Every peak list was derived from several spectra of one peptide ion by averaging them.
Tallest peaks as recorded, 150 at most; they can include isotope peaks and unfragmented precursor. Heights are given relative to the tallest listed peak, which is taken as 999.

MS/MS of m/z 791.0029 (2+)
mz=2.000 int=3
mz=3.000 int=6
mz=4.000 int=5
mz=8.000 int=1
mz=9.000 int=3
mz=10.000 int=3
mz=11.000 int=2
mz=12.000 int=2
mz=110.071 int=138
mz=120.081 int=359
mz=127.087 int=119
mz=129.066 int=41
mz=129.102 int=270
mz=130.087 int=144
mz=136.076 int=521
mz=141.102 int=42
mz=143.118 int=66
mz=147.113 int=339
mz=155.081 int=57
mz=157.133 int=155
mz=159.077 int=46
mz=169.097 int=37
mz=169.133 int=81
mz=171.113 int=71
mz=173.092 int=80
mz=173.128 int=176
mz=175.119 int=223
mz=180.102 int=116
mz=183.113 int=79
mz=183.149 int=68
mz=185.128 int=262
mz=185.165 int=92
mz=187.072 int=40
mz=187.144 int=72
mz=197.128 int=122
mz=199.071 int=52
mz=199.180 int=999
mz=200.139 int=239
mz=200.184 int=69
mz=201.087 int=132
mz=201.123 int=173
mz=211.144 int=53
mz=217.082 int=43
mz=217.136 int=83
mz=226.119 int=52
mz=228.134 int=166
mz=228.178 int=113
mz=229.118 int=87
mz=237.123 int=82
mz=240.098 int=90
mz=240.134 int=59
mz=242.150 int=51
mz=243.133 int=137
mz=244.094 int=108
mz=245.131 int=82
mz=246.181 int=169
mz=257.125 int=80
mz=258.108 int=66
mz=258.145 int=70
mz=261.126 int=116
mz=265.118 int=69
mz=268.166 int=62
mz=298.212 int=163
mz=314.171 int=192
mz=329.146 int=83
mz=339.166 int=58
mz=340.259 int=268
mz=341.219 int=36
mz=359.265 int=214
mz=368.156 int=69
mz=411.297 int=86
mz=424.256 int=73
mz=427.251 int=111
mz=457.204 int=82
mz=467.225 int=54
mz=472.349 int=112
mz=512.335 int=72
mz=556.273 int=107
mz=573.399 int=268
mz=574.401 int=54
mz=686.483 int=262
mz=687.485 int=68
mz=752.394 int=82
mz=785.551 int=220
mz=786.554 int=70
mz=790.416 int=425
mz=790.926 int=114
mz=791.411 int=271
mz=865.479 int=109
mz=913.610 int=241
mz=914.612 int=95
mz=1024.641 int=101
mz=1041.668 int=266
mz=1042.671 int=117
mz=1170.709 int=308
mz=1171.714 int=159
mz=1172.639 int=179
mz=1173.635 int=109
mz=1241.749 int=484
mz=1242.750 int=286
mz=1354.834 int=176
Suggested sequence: LLIAEQQVITILVK
Probability correct: 99%
Modifications: none
Monoisotopic mass: 1579.9913 Da
Share of listed intensity explained: 58%
From protein: UDP-N-acetylmuramoyl-tripeptide--D-alanyl-D-alanine ligase (murF, P11880)
Organism: Escherichia coli
Order not fixed by the main ion series: none
Ions assigned: a2 199.180, y11 1241.749, y1 147.113, y10 1170.709, y11 iso1 1242.750, y1-H2O 129.102, b3 340.259, y5 573.399, y9 1041.668, int IA 185.128, y6 686.483, y8 913.610, int QV-CO 200.139, y7 785.551, y3 359.265, int IAE 314.171, y12 1354.834, y2 246.181, int QV 228.134, int LIA 298.212, y10 iso1 1171.714, int IA-CO 157.133, y1-NH3 130.087, int AE 201.087, y9 iso1 1042.671, y4 472.349, int LIAE 427.251, y9-NH3 1024.641, y8 iso1 914.612, int EQ-H2O 240.098, b4 411.297, int AEQ 329.146, int AEQQ 457.204, int QQ 257.125, int AE-CO 173.092, y9-H2O++ 512.335, y7 iso1 786.554, a2 iso1 200.184, y6 iso1 687.485, int EQ 258.108, y5 iso1 574.401, int QVI 341.219

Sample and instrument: Sample species: Escherichia coli. Precursor fragmentation: HCD.